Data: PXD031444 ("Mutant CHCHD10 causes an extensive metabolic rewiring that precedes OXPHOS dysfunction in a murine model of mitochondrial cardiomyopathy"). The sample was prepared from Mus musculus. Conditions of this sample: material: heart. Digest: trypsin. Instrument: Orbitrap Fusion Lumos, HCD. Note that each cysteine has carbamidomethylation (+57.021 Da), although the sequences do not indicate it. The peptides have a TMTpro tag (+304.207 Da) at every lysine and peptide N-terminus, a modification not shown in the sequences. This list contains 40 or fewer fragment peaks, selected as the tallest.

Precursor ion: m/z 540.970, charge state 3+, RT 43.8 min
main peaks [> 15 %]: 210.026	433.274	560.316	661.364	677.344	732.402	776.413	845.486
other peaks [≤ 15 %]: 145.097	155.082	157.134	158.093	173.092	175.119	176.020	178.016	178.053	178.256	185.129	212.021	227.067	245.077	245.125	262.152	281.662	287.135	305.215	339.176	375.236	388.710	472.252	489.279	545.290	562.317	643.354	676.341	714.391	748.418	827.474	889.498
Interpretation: QEDVIATANLSR (near certain)
Monoisotopic mass: 1619.8803 Da
Intensity explained: 86%
Bonds covered: 11 of 11
Measured neutral mass: 1619.888 Da
Stretches of unproven order: none
Peak labels:
mz,ion
677.344,b3
776.413,b4
732.402,y7
661.364,y6
560.316,y5
433.274,b1
845.486,y8
489.279,y4
714.391,y7-H2O
562.317,b2
748.418,a4
175.119,y1
889.498,b5
262.152,y2
827.474,y8-H2O
305.215,cleaved tag
173.092,int. AT
245.077,int. ED
472.252,y4-NH3
145.097,int. AT-CO
545.290,b2-NH3
375.236,y3
227.067,int. ED-H2O
287.135,int. TAN
157.134,int. IA-CO
245.125,y2-NH3
643.354,y6-H2O
185.129,int. IA
155.082,int. AT-H2O
158.093,y1-NH3